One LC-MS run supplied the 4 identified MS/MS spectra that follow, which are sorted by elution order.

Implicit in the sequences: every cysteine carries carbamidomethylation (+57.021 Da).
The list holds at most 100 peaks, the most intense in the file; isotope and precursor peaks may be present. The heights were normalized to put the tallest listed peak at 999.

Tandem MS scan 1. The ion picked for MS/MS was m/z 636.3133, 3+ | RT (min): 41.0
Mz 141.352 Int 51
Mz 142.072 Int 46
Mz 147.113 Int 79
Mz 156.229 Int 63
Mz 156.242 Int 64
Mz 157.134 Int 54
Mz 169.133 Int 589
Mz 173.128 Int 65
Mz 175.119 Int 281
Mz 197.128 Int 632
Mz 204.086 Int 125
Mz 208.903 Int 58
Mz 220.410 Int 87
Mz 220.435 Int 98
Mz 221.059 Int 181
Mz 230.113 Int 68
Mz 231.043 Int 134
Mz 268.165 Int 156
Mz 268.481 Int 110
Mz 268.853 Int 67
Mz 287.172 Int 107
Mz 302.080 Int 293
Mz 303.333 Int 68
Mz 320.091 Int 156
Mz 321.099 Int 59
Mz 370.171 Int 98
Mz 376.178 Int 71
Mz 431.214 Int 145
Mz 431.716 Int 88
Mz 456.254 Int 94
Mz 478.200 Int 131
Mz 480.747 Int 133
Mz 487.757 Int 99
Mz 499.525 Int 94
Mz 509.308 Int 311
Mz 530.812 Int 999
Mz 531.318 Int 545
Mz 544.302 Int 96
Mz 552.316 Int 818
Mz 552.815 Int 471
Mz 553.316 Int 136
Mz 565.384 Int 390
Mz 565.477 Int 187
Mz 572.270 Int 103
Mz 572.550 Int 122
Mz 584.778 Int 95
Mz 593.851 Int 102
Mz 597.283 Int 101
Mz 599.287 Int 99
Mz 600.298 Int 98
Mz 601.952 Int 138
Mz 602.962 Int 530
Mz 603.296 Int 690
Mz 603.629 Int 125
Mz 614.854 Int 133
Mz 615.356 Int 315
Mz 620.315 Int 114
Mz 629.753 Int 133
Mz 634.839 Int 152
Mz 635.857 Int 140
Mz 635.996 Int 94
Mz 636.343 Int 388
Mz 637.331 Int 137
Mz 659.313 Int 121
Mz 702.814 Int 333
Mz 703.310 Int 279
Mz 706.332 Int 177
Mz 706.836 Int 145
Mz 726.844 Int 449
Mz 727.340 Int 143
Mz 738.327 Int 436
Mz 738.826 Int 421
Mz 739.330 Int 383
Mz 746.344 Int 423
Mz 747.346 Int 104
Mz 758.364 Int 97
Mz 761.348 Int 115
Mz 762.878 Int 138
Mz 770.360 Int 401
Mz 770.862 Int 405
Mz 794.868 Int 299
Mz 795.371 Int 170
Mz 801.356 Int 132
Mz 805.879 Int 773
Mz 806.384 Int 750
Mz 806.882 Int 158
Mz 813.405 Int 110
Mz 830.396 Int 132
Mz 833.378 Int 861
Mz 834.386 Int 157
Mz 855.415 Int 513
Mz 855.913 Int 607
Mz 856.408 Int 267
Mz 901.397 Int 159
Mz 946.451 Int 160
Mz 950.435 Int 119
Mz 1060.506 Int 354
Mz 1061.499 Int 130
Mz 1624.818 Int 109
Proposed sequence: VPVASPSAHNISSSGGAPDR with an M+1 precursor
P(correct): 90%
Ion assignments: a2 (169.133) | y1 (175.119) | b2 (197.128) | PVA internal (268.165) | y3-NH3 (370.171) | b10^2 (480.747) | y6 (572.270) | y12^2 (599.287) | y19^3 (602.962) | y19^3 13C (603.296) | y19^3 13C2 (603.629) | PSAHNI internal (620.315) | y7 (659.313) | y15^2 (726.844) | y15^2 13C (727.340) | y8 (746.344) | y8 13C (747.346) | y16-H2O^2 (761.348) | y16^2 (770.360) | y16^2 13C (770.862) | y17^2 (805.879) | y17^2 13C (806.384) | y17^2 13C2 (806.882) | y9 (833.378) | y9 13C (834.386) | y18^2 (855.415) | y18^2 13C (855.913) | y18^2 13C2 (856.408) | y10 (946.451) | y11 (1060.506)

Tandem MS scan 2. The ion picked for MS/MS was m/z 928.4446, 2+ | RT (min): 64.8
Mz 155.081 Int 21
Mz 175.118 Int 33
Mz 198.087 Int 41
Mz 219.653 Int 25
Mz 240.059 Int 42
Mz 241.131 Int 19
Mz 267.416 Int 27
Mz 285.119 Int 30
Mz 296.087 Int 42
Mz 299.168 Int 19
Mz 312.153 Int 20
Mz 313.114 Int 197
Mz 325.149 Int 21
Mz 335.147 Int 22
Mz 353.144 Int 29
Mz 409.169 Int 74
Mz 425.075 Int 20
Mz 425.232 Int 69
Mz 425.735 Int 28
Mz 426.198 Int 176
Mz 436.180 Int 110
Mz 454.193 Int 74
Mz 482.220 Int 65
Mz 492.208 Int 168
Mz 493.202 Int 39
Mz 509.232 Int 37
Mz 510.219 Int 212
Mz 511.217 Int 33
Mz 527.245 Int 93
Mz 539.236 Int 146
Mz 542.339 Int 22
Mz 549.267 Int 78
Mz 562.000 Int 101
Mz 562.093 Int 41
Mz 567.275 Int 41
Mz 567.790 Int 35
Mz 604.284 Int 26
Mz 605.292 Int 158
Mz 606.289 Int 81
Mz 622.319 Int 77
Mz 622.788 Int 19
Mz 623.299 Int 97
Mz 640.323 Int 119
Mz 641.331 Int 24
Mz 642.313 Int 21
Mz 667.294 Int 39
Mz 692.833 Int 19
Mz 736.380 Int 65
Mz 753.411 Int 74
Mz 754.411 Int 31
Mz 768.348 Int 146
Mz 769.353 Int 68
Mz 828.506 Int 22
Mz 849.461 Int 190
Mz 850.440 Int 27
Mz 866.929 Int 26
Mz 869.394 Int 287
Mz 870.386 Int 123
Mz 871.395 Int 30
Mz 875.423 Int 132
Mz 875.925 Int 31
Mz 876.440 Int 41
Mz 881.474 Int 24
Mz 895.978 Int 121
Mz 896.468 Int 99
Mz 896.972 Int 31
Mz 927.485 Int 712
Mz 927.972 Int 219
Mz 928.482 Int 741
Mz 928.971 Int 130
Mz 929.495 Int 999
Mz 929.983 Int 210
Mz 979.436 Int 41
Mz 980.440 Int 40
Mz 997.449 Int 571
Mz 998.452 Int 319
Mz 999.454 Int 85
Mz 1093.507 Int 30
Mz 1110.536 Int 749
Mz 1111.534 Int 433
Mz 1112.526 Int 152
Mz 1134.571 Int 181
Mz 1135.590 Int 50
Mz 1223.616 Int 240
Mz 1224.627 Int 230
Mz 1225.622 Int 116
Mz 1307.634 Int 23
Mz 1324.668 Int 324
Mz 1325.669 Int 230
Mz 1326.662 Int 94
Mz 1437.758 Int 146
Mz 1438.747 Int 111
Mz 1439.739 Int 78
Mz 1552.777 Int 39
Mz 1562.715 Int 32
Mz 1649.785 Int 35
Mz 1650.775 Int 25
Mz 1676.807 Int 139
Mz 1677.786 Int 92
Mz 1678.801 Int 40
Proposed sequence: [Acetyl]-M[Oxidation]NDLTIIQTTQGFCR
P(correct): 90%
Ion assignments: y1 (175.118) | y2 (335.147) | y7-H2O^2 (426.198) | y3 (482.220) | y4 (539.236) | y5 (667.294) | y6 (768.348) | y6 13C (769.353) | y7 (869.394) | y8-H2O (979.436) | y8-H2O 13C (980.440) | y8 (997.449) | y8 13C (998.452) | y8 13C2 (999.454) | y9-NH3 (1093.507) | y9 (1110.536) | y9 13C (1111.534) | y10 (1223.616) | y10 13C (1224.627) | y10 13C2 (1225.622) | y11-NH3 (1307.634) | y11 (1324.668) | y11 13C (1325.669) | y11 13C2 (1326.662) | y12 (1437.758) | y13 (1552.777) | y14-NH3 (1649.785) | y14-NH3 13C (1650.775)

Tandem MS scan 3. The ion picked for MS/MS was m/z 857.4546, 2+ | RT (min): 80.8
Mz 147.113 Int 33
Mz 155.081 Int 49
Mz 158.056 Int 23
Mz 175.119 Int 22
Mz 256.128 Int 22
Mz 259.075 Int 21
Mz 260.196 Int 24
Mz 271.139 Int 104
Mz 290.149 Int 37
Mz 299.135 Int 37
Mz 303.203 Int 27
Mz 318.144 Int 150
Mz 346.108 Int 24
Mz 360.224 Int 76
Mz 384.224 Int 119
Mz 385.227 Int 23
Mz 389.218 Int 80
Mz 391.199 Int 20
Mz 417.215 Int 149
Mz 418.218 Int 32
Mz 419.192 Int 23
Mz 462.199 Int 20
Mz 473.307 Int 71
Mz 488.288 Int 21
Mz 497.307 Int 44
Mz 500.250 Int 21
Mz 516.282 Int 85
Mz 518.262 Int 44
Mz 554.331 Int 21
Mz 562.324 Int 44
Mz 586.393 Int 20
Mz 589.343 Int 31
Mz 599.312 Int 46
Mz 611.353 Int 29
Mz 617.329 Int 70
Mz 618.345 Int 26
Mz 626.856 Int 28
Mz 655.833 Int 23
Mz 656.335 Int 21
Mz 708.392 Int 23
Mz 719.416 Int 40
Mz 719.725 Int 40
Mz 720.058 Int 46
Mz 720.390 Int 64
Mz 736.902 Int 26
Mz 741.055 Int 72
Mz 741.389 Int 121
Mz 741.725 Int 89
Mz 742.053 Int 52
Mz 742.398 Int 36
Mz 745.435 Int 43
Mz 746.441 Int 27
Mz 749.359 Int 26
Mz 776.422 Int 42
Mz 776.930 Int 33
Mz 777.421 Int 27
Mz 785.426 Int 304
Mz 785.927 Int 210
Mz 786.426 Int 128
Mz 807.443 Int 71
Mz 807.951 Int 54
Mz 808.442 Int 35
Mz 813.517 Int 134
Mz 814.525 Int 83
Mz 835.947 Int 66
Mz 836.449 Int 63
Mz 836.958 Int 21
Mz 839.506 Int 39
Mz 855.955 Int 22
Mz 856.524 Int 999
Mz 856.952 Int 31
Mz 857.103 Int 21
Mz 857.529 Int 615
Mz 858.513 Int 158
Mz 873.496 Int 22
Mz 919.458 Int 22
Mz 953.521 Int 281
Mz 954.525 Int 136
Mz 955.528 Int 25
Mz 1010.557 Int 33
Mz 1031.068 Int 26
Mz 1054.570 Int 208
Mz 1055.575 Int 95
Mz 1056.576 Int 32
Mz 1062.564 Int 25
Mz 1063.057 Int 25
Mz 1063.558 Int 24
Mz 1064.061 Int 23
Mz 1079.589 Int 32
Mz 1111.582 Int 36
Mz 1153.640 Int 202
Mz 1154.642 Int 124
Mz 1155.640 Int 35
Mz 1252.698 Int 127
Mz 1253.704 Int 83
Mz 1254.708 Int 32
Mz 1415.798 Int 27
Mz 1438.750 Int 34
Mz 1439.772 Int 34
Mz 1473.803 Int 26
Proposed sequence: [Carbamyl]-TPGYVVTPHTMNLLK
P(correct): 99%
Ion assignments: y1 (147.113) | y2 (260.196) | a3 (271.139) | b3 (299.135) | PGY internal (318.144) | PGYV internal (417.215) | PGYV internal 13C (418.218) | b4 (462.199) | PGYVV internal (516.282) | PGYVVT internal (617.329) | y11-NH3^2 (618.345) | y11^2 (626.856) | y12^2 (708.392) | y6 (719.416) | y13^2 (736.902) | y14-H2O^2 (776.422) | y14-H2O^2 13C (776.930) | y14^2 (785.426) | y14^2 13C (785.927) | y14^2 13C2 (786.426) | y8 (953.521) | y8 13C (954.525) | y8 13C2 (955.528) | y9 (1054.570) | y9 13C (1055.575) | y9 13C2 (1056.576) | y10 (1153.640) | y10 13C (1154.642) | y10 13C2 (1155.640) | y11 (1252.698) | y11 13C (1253.704) | y11 13C2 (1254.708)

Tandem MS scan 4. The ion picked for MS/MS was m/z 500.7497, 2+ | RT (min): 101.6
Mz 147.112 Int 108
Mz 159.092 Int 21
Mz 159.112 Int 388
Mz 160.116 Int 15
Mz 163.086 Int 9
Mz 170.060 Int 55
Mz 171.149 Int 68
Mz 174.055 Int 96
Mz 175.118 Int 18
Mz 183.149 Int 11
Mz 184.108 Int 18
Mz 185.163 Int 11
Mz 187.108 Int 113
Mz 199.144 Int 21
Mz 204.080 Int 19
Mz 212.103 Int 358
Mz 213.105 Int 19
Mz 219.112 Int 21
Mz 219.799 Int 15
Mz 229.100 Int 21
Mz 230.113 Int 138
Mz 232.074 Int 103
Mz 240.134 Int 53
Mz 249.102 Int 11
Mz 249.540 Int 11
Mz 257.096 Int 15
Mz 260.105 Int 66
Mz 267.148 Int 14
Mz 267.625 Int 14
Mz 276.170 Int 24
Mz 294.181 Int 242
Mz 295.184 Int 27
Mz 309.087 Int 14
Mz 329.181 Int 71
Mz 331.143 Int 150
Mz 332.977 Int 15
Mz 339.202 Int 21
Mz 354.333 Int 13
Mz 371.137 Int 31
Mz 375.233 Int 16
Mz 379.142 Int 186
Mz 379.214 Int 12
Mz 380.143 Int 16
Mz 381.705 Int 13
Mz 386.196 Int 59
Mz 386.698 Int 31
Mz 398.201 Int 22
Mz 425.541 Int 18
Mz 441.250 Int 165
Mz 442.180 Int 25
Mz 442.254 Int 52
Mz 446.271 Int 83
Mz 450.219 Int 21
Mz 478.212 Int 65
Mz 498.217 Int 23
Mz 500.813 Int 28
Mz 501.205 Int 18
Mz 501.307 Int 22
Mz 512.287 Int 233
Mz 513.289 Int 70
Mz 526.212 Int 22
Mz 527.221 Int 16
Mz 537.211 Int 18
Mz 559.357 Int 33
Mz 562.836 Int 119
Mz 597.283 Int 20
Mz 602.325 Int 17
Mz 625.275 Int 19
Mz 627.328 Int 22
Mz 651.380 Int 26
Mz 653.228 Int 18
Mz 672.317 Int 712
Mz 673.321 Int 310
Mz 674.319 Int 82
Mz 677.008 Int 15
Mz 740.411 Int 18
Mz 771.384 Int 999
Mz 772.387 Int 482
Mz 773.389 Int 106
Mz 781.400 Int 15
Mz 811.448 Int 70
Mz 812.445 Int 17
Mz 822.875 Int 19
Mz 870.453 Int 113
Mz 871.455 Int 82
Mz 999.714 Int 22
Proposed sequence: [Carbamyl]-SVVCAFFK
P(correct): 99%
Ion assignments: y1 (147.112) | VV-CO internal (171.149) | VV internal (199.144) | CA-CO internal (204.080) | b2-H2O (212.103) | b2-H2O 13C (213.105) | AF internal (219.112) | b2 (230.113) | CA internal (232.074) | VC internal (260.105) | y2-H2O (276.170) | y2 (294.181) | y2 13C (295.184) | b3 (329.181) | VCA internal (331.143) | CAF internal (379.142) | CAF internal 13C (380.143) | y6^2 (386.196) | y6^2 13C (386.698) | y3 (441.250) | y3 13C (442.254) | VCAF internal (478.212) | y4 (512.287) | y4 13C (513.289) | CAFF internal (526.212) | y5 (672.317) | y5 13C (673.321) | y5 13C2 (674.319) | y6 (771.384) | y6 13C (772.387) | y6 13C2 (773.389) | y7 (870.453) | y7 13C (871.455)

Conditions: Sample source (organism): Homo sapiens. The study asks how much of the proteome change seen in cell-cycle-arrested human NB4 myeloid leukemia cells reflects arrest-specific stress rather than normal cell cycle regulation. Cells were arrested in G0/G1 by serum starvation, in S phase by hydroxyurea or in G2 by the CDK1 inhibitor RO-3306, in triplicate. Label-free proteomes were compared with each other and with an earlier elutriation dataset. Sample details: strain: NB4; material: cells; medium: RPMI-1640; method: label-free nanoLC-MS/MS, Q Exactive, Top10 HCD. The proteins had been digested by trypsin. Fragmentation by HCD.